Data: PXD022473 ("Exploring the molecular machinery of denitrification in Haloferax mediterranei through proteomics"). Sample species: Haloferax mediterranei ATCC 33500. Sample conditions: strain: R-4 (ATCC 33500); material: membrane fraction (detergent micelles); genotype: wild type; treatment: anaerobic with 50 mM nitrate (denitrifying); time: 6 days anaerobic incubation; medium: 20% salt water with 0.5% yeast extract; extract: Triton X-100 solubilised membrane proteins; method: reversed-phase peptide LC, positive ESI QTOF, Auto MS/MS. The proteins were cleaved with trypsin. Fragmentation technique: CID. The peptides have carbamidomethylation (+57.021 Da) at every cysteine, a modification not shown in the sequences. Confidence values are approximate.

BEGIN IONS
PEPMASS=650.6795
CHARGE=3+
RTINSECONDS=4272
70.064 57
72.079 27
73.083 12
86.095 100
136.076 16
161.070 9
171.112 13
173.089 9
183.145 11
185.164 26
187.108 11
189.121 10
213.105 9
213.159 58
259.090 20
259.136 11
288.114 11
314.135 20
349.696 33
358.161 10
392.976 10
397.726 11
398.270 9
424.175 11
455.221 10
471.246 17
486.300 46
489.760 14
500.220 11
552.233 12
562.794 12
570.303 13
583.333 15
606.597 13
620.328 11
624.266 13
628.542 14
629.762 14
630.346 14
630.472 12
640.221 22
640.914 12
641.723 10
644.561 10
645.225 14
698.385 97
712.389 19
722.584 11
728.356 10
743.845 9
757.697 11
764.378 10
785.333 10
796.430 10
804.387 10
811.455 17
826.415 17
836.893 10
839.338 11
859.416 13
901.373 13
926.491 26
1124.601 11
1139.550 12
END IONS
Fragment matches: 486.300 [y4] | 698.385 [y6] | 349.696 [y6^2+] | 811.455 [y7] | 926.491 [y8] | 1124.601 [y10] | 562.794 [y10^2+] | 213.159 [b2] | 471.246 [b4] | 570.303 [b5] | 712.389 [b7] | 826.415 [b8] | 1139.550 [b11] | 259.136 [y2-17] | 397.726 [y7-17^2+] | 185.164 [a2] | 171.112 [int VA] | 259.090 [int EQ(deam)] | 314.135 [int PTD] | 358.161 [int VEQ(deam)] | 70.064 [imm(P)] | 72.079 [imm(V)] | 86.095 [imm(L/I)]
Putative IDs:
1. IVEQ(deam)VAANPTDIPDPITR (probable)
Modifications: deamidation on Q4; Formula: C85H140N22O30; Matched intensity: 58%; Bonds covered: 9 of 17; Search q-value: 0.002; Species: Haloferax mediterranei